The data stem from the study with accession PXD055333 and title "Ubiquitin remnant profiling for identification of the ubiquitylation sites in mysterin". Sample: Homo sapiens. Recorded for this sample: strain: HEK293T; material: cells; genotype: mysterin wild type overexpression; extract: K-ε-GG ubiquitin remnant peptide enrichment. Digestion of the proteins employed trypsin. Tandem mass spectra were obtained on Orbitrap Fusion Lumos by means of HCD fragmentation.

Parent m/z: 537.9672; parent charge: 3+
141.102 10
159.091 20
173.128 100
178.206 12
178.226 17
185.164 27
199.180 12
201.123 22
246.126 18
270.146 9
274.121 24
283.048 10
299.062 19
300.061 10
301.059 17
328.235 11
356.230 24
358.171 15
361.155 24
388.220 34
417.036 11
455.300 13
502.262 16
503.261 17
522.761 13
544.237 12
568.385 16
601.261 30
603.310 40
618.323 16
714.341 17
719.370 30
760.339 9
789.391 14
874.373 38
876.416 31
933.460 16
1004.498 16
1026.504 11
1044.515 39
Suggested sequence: VLK[GG]IPASWTNPSGK - confident
Molecular formula: C73H118N20O21 | Calculated mass: 1610.8780 Da | Precursor mass error: +1.1 ppm | Matched intensity: 33% | Bonds covered: 7 of 13
Fragment assignments: immonium W (159.091), a2 (185.164), y4 (388.220), b3 (455.300), y5 (502.262), y10(2+) (522.761), b4 (568.385), y6 (603.310), y7 (789.391), y8 (876.416), y10-H2O (1026.504), y10 (1044.515)